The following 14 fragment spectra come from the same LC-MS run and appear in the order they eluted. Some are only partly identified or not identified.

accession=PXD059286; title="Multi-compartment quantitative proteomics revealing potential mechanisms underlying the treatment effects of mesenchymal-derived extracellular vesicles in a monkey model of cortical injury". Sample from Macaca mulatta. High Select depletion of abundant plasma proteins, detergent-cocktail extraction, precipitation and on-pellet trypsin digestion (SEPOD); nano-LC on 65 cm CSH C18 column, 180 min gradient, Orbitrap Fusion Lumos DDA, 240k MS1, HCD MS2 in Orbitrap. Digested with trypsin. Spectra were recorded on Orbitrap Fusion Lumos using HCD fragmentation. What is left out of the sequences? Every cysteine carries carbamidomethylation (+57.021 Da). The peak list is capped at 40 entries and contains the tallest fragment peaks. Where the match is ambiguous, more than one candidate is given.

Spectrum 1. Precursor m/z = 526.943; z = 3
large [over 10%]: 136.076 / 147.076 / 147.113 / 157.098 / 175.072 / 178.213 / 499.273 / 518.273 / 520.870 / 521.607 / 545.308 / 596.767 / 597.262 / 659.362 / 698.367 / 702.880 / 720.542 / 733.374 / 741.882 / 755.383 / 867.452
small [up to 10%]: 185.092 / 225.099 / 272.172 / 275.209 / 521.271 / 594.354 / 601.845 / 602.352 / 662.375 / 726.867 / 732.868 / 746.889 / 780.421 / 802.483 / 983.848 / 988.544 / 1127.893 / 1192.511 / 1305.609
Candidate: SSSDLTWDNLKGKK (secure, 99%)
Labelled peaks:
| m/z | ion |
|---|---|
| 147.076 | a2 |
| 147.113 | y1 |
| 175.072 | b2 |
| 275.209 | y2 |
| 521.271 | precursor-NH3+++ |
| 521.607 | precursor-NH3+++ isotope |
| 545.308 | y9++ |
| 601.845 | y10++ |
| 602.352 | y10++ isotope |
| 659.362 | y11++ |
| 702.880 | y12++ |
| 802.483 | y7 |

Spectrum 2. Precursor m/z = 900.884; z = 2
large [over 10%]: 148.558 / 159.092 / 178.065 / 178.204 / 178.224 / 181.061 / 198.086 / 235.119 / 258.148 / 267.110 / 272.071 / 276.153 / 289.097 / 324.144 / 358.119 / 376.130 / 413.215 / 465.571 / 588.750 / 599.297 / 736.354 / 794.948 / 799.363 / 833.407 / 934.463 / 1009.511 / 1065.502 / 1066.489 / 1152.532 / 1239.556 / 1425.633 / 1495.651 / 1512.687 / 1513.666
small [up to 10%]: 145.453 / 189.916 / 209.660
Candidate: CQSWSSMTPHWHEK (secure, 99%)
Labelled peaks:
| m/z | ion |
|---|---|
| 159.092 | W immonium |
| 235.119 | int(PH) |
| 258.148 | y2-H2O |
| 267.110 | int(HE) |
| 272.071 | b2-NH3 |
| 276.153 | y2 |
| 289.097 | b2 |
| 324.144 | int(HW) |
| 358.119 | b3-H2O |
| 376.130 | b3 |
| 413.215 | y3 |
| 599.297 | y4 |
| 736.354 | y5 |
| 833.407 | y6 |
| 934.463 | y7 |
| 1065.502 | y8 |
| 1152.532 | y9 |
| 1239.556 | y10 |
| 1425.633 | y11 |
| 1495.651 | y12-NH3 |
| 1512.687 | y12 |

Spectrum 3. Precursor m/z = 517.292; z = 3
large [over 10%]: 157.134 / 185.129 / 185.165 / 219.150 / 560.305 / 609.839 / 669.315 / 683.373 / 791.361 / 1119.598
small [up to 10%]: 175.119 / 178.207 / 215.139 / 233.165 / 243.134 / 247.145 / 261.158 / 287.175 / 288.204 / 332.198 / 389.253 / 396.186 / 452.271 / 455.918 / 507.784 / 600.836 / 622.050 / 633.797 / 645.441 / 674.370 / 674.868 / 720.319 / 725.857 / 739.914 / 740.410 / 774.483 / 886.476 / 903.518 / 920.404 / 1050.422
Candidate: ALFVSEEEKKLTR (secure, 99%)
Labelled peaks:
| m/z | ion |
|---|---|
| 157.134 | a2 |
| 175.119 | y1 |
| 185.129 | b2 |
| 215.139 | int(LT) |
| 219.150 | int(FV-CO) |
| 233.165 | int(LF-CO) |
| 247.145 | int(FV) |
| 261.158 | int(LF) |
| 332.198 | b3 |
| 389.253 | y3 |
| 452.271 | y7++ |
| 455.918 | y11+++ |
| 507.784 | y8-H2O++ |
| 560.305 | y9++ |
| 600.836 | y10-H2O++ |
| 609.839 | y10++ |
| 645.441 | y5 |
| 674.370 | y11-H2O++ |
| 674.868 | y11-H2O++ isotope |
| 683.373 | y11++ |
| 739.914 | y12++ |
| 740.410 | y12++ isotope |
| 774.483 | y6 |
| 903.518 | y7 |
| 1119.598 | y9 |

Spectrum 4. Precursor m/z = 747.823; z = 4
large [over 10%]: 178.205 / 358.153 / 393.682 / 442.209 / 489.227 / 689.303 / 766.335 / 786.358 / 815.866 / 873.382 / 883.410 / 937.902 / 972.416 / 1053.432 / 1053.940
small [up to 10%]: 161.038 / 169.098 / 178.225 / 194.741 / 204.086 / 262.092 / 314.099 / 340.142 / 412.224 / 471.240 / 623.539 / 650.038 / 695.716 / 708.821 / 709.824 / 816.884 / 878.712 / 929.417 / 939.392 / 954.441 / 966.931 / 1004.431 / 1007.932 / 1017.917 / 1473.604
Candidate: GYHLNEEGTRCVDVDECAPPAEPCGR (probable, 90%)
Labelled peaks:
| m/z | ion |
|---|---|
| 169.098 | int(AP) |
| 340.142 | b3-H2O |
| 358.153 | b3 |
| 393.682 | y7++ |
| 442.209 | y8++ |
| 471.240 | b4 |
| 489.227 | y4 |
| 689.303 | y6 |
| 708.821 | b12++ |
| 766.335 | b13++ |
| 786.358 | y7 |
| 815.866 | b14++ |
| 873.382 | b15++ |
| 883.410 | y8 |
| 937.902 | b16++ |
| 954.441 | y9 |
| 1017.917 | b17++ |
| 1053.432 | b18++ |
| 1053.940 | b18++ isotope |

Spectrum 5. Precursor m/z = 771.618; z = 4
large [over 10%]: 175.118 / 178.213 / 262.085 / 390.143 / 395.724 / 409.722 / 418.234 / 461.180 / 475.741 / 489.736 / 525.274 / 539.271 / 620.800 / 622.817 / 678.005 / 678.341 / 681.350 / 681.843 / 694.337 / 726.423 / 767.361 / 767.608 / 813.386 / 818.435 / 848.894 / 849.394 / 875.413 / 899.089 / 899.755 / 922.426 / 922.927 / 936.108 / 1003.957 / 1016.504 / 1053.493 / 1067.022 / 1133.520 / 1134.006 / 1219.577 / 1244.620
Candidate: KNRPANHCVYFYGDEISFSCHGIRR (probable, 90%)
Labelled peaks:
| m/z | ion |
|---|---|
| 175.118 | y1 |
| 409.722 | b7++ |
| 489.736 | b8++ |
| 539.271 | b9++ |
| 620.800 | b10++ |
| 694.337 | b11++ |
| 767.361 | y13++ |
| 818.435 | b7 |
| 848.894 | y14++ |
| 849.394 | y14++ isotope |
| 922.426 | y15++ |
| 922.927 | y15++ isotope |
| 1003.957 | y16++ |
| 1053.493 | y17++ |

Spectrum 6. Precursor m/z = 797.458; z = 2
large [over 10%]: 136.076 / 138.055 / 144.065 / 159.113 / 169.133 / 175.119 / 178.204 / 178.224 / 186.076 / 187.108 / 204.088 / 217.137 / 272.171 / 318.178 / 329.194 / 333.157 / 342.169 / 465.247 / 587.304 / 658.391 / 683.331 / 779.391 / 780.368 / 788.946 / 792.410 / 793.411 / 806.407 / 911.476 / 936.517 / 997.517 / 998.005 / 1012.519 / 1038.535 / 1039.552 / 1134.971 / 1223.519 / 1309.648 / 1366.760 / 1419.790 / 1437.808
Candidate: RAPLAGAGLELQLER (probable, 90%)
Labelled peaks:
| m/z | ion |
|---|---|
| 175.119 | y1 |
| 658.391 | y5 |
| 788.946 | precursor-NH3++ |
| 936.517 | b10 |
| 1366.760 | y13 |
| 1419.790 | b14 |
| 1437.808 | y14 |

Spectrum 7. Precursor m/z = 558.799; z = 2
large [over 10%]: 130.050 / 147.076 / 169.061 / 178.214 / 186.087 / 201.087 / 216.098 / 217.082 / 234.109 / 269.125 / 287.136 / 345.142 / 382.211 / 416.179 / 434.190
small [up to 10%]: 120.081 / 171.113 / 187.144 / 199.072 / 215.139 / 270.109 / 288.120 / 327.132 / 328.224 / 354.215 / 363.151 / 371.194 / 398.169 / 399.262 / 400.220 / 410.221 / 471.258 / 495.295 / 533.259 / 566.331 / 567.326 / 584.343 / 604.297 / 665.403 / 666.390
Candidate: GQTLLAVAESQ (secure, 99%)
Labelled peaks:
| m/z | ion |
|---|---|
| 130.050 | y1-NH3 |
| 147.076 | y1 |
| 169.061 | b2-NH3 |
| 171.113 | int(AV) |
| 186.087 | b2 |
| 187.144 | int(TL-CO) |
| 201.087 | int(AE) |
| 215.139 | int(TL) |
| 216.098 | y2-H2O |
| 217.082 | y2-NH3 |
| 234.109 | y2 |
| 269.125 | b3-H2O |
| 270.109 | b3-NH3 |
| 287.136 | b3 |
| 288.120 | int(AES) |
| 328.224 | int(TLL) |
| 345.142 | y3-H2O |
| 363.151 | y3 |
| 371.194 | int(AVAE) |
| 382.211 | b4-H2O |
| 399.262 | int(TLLA) |
| 400.220 | b4 |
| 416.179 | y4-H2O |
| 434.190 | y4 |
| 495.295 | b5-H2O |
| 533.259 | y5 |
| 566.331 | b6-H2O |
| 584.343 | b6 |
| 604.297 | y6 |
| 665.403 | b7-H2O |
| 666.390 | b7-NH3 |

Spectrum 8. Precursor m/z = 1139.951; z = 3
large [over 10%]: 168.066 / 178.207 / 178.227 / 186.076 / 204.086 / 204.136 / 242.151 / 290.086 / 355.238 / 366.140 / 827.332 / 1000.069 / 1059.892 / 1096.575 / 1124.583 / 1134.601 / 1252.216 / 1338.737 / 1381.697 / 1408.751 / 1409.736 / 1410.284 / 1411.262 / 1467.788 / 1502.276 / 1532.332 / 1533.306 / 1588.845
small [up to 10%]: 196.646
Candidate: IQIEDGSGDAVLSRKVLLDGVQNPRPEDLVGK (uncertain, 60%)
Labelled peaks:
| m/z | ion |
|---|---|
| 204.136 | y2 |
| 242.151 | b2 |
| 355.238 | b3 |
| 1252.216 | y23++ |
| 1408.751 | y13 |
| 1410.284 | y27++ |
| 1467.788 | y28++ |
| 1532.332 | y29++ |
| 1588.845 | y30++ |

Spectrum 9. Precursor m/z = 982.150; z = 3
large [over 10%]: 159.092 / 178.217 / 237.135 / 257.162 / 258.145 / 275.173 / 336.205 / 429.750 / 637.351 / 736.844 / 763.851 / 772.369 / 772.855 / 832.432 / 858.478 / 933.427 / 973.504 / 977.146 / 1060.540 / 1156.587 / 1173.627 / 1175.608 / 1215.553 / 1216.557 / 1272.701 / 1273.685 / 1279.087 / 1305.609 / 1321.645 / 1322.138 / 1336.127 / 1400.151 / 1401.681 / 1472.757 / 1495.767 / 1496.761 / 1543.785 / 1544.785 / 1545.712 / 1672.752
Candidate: GNYDAAQRGPGGAWAAEVISDARENIQK (probable, 90%)
Labelled peaks:
| m/z | ion |
|---|---|
| 159.092 | W immonium |
| 257.162 | y2-H2O |
| 258.145 | y2-NH3 |
| 275.173 | y2 |
| 429.750 | y7++ |
| 736.844 | b15++ |
| 763.851 | b16-NH3++ |
| 772.369 | b16++ |
| 858.478 | y7 |
| 933.427 | b9 |
| 973.504 | y8 |
| 1060.540 | y9 |
| 1156.587 | y10-NH3 |
| 1173.627 | y10 |
| 1215.553 | b13 |
| 1216.557 | b13 isotope |
| 1272.701 | y11 |
| 1279.087 | b25++ |
| 1472.757 | y13 |
| 1543.785 | y14 |
| 1544.785 | y14 isotope |
| 1672.752 | b17 |

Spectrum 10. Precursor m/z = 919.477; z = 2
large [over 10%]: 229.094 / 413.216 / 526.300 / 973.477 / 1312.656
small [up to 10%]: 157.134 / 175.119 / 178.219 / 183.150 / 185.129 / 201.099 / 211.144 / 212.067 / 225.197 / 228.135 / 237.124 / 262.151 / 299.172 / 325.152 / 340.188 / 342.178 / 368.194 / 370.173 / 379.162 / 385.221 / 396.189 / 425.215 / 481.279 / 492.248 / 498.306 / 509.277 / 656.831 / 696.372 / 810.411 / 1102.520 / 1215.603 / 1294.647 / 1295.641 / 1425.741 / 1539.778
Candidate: ALNNLPLEYNSALYSR (secure, 99%)
Labelled peaks:
| m/z | ion |
|---|---|
| 157.134 | a2 |
| 175.119 | y1 |
| 183.150 | int(LP-CO) |
| 185.129 | b2 |
| 201.099 | int(NN-CO) |
| 211.144 | int(LP) |
| 228.135 | int(LN) |
| 229.094 | int(NN) |
| 262.151 | y2 |
| 299.172 | b3 |
| 340.188 | int(PLE) |
| 342.178 | int(LNN) |
| 385.221 | a4 |
| 396.189 | b4-NH3 |
| 413.216 | b4 |
| 425.215 | y3 |
| 498.306 | a5 |
| 509.277 | b5-NH3 |
| 526.300 | b5 |
| 656.831 | y11++ |
| 696.372 | y6 |
| 810.411 | y7 |
| 973.477 | y8 |
| 1102.520 | y9 |
| 1215.603 | y10 |
| 1294.647 | y11-H2O |
| 1295.641 | y11-NH3 |
| 1312.656 | y11 |
| 1425.741 | y12 |
| 1539.778 | y13 |

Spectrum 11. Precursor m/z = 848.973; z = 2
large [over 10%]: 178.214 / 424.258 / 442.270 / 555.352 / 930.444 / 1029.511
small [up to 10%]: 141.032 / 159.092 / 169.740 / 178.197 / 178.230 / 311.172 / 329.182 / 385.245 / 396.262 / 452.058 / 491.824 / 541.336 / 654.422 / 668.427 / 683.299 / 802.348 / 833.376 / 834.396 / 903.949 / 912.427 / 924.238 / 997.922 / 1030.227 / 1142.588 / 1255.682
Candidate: GIISALLVPPETEETK (probable, 90%)
Labelled peaks:
| m/z | ion |
|---|---|
| 385.245 | int(IISA) |
| 424.258 | b5-H2O |
| 442.270 | b5 |
| 555.352 | b6 |
| 668.427 | b7 |
| 833.376 | y7 |
| 912.427 | y8-H2O |
| 930.444 | y8 |
| 1029.511 | y9 |
| 1142.588 | y10 |
| 1255.682 | y11 |

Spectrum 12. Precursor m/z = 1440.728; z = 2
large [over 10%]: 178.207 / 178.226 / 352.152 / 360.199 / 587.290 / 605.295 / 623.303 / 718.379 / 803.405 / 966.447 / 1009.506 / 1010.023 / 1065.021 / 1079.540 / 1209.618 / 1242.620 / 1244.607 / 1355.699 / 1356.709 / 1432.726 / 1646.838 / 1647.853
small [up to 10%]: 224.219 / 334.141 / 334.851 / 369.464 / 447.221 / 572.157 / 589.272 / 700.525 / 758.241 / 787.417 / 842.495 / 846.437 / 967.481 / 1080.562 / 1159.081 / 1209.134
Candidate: SYTITGLQPGTDYKIYLYTLNDNAR (probable, 90%)
Labelled peaks:
| m/z | ion |
|---|---|
| 334.141 | b3-H2O |
| 352.152 | b3 |
| 360.199 | y3 |
| 447.221 | b4-H2O |
| 589.272 | y5 |
| 605.295 | b6-H2O |
| 623.303 | b6 |
| 718.379 | b7-H2O |
| 803.405 | y7 |
| 846.437 | b8-H2O |
| 966.447 | y8 |
| 1079.540 | y9 |
| 1242.620 | y10 |
| 1355.699 | y11 |
| 1356.709 | y11 isotope |
| 1646.838 | y13 |

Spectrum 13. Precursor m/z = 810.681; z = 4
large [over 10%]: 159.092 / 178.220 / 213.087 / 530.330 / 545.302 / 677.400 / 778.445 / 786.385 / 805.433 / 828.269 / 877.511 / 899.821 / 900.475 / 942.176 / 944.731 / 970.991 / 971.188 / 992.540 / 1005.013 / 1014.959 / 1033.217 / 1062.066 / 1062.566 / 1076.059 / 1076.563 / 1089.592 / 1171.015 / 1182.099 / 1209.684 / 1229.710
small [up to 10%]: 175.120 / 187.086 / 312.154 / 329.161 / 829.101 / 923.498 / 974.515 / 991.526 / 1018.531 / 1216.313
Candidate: AAWSGAVLAGRDAVLRCEGPIPDVTFELLR (probable, 90%)
Labelled peaks:
| m/z | ion |
|---|---|
| 159.092 | W immonium |
| 175.120 | y1 |
| 213.087 | int(PD) |
| 312.154 | int(PDV) |
| 329.161 | b3 |
| 530.330 | y4 |
| 545.302 | y9++ |
| 677.400 | y5 |
| 778.445 | y6 |
| 877.511 | y7 |
| 942.176 | y26+++ |
| 970.991 | b19++ |
| 971.188 | y27+++ |
| 992.540 | y8 |
| 1033.217 | y28+++ |
| 1076.059 | b21++ |
| 1076.563 | b21++ isotope |
| 1089.592 | y9 |
| 1182.099 | b23++ |

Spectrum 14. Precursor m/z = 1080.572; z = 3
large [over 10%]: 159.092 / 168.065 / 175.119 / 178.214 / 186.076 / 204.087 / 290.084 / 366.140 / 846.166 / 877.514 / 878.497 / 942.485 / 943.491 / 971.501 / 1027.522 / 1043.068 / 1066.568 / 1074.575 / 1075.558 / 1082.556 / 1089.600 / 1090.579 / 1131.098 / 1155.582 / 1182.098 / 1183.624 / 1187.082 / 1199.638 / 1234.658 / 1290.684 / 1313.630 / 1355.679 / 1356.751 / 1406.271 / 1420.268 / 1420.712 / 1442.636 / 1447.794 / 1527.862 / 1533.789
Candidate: AAWSGAVLAGRDAVLRCEGPIPDVTFELLR (uncertain, 60%)
Labelled peaks:
| m/z | ion |
|---|---|
| 159.092 | W immonium |
| 175.119 | y1 |
| 877.514 | y7 |
| 942.485 | b18++ |
| 1043.068 | y18++ |
| 1074.575 | precursor-H2O+++ |
| 1089.600 | y9 |
| 1155.582 | b12 |
| 1182.098 | b23++ |
| 1290.684 | y23-NH3++ |
| 1355.679 | b26++ |
| 1356.751 | y12 |